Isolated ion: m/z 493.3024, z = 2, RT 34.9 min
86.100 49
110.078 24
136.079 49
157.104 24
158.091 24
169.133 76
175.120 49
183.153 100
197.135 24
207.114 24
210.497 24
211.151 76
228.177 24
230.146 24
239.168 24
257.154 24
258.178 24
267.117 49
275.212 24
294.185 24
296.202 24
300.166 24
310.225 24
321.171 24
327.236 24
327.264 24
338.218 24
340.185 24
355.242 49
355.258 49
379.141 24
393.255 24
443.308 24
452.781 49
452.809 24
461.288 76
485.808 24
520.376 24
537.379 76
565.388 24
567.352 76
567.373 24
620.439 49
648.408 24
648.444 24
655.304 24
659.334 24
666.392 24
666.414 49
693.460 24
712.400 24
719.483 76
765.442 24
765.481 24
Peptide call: RVVPIM(ox)VR
Probability: 0.90
Modifications: oxidation on M6 | Calculated monoisotopic mass: 984.5903 Da | Matched intensity: 17% | Cleavages seen: 4 of 7 | Measured neutral mass: 984.590 Da | Order not fixed by the main ion series: R1-V3, P4-I5
Peaks accounted for:
537.379	a5
175.120	y1
355.242	b3
158.091	y1-NH3
228.177	a2
257.154	y2-NH3
338.218	b3-NH3
565.388	b5
712.400	b6

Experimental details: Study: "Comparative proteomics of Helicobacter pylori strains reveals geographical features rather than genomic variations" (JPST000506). Recorded for this sample: organism: Helicobacter pylori. Proteolytic enzyme: trypsin.